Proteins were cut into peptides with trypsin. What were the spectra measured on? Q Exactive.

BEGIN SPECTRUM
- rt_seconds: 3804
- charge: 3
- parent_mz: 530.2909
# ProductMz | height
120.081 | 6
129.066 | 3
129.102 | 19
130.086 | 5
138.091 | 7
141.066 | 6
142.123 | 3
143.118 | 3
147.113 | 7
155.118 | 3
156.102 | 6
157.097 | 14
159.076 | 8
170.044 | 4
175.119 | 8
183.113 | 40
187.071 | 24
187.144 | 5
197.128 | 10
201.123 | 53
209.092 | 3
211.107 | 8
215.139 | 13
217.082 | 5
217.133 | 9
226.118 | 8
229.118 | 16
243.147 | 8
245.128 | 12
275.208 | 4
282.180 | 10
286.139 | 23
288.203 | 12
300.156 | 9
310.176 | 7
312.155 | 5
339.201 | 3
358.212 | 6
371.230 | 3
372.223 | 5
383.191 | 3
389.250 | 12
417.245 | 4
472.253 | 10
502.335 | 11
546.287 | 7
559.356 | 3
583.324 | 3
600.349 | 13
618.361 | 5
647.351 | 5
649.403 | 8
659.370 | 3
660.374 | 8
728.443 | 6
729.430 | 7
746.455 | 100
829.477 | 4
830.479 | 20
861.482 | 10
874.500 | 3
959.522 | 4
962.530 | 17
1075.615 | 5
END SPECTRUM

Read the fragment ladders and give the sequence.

Precursor m/z 530.2909, charge 3+, neutral mass 1587.851 Da.

y ions read from the C-terminal end; the starting point is water plus a proton (19.018):
y1 147.113: +128.095 = K
y2 275.208: +128.095 = K
y3 389.250: +114.042 = N
y4 502.335: +113.085 = L/I
y5 649.403: +147.068 = F
y6 746.455: +97.052 = P
y7 861.482: +115.027 = D
y8 962.530: +101.048 = T
y9 1075.615: +113.085 = L/I
Subtracting the last y ion from MH+: 513.24 = an unresolved gap

Result: {513.24}LTDPFLNKK, incomplete where a mass is shown. Read L as L or I.

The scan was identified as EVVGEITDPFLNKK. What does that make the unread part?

513.24 = EVVGE (calculated 513.243)
Calculated mass 1587.851 Da; observed 1587.851 Da.

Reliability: very high, 99%
Interpreted peaks: {"y(6)+": 746.46, "a(2)+": 201.12, "int. GE": 187.07, "y(1)-H2O+": 129.10, "y(8)+": 962.53, "b(2)+": 229.12, "int. VG": 157.10, "int. IT": 215.14, "int. PFLNK": 600.35, "y(3)+": 389.25, "int. PF": 245.13, "y(4)+": 502.34, "y(7)+": 861.48, "int. PFLN": 472.25, "int. IT-H2O": 197.13, "int. PF-CO": 217.13, "int. GEI": 300.16, "int. NK": 243.15, "y(5)+": 649.40, "b(2)-H2O+": 211.11, "int. GE-CO": 159.08, "y(6)-NH3+": 729.43, "b(3)-H2O+": 310.18, "y(1)+": 147.11, "imm. F": 120.08, "int. PFL": 358.21, "y(3)-NH3+": 372.22, "y(9)+": 1075.62, "int. IT-CO": 187.14, "y(1)-NH3+": 130.09, "int. TD": 217.08, "y(2)+": 275.21}
Likely also present: VEGLLEEIR, charge 2, m/z 529.30; its peaks: y(1)+ 175.12, b(3)+ 286.14, y(2)+ 288.20, y(3)+ 417.25, y(4)+ 546.29, y(5)+ 659.37, y(7)+ 829.48